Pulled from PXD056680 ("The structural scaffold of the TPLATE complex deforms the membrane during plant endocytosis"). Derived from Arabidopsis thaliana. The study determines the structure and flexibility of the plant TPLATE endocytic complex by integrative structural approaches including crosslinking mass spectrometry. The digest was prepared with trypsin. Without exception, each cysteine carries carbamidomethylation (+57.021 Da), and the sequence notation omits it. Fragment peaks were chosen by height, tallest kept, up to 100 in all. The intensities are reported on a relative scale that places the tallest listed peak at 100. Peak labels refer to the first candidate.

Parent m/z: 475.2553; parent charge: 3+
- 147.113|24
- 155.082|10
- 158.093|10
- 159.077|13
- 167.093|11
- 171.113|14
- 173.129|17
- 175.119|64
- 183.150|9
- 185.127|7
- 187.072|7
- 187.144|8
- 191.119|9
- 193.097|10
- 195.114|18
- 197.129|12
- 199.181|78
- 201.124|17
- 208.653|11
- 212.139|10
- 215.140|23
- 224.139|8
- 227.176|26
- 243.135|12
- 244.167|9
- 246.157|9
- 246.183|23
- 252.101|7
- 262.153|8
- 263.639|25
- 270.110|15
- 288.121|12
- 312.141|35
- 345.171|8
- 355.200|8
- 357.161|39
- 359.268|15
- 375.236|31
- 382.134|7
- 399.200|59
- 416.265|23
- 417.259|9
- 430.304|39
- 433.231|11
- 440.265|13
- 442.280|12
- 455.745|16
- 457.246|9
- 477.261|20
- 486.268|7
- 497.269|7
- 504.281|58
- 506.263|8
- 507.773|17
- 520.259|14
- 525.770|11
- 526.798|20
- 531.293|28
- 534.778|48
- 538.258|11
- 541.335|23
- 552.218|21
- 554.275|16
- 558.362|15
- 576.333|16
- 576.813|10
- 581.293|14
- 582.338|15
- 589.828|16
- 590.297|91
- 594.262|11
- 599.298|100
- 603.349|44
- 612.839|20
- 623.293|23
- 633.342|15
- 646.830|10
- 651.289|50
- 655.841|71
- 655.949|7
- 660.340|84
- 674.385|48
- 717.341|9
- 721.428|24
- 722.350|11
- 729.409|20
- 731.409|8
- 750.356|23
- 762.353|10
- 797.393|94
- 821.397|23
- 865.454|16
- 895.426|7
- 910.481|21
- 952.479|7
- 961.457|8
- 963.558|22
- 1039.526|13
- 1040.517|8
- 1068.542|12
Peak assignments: y(1) +R = 175.119, y(3) +LQ = 416.265, y(4) +D = 531.293, y(5) +E = 660.340, y(6) +H = 797.393, y(6)++ = 399.200, y(7) +L = 910.481, y(7)++ = 455.745, y(8)++ +T = 506.263, y(9) +G = 1068.542, y(9)++ = 534.778, y(10)++ +E = 599.298, y(11)++ +L = 655.841, b(2) +IL = 227.176, y(1)-NH3 = 158.093, y(8)-H2O++ = 497.269, y(9)-H2O++ = 525.770, y(10)-H2O++ = 590.297, y(11)-H2O++ = 646.830, a(2) = 199.181, internal EGT-H2O = 270.110, internal EGT = 288.121
Assignment: ILEGTLHEDLQR
Posterior probability: 0.99
Competing matches: none close
Molecular formula: C61H102N18O21 | Mass error: -1.8 ppm | Explained intensity: 41% | Bonds covered: 10 of 11 | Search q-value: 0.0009 | Neutral mass: 1422.744 Da | Order not fixed by the main ion series: L10-Q11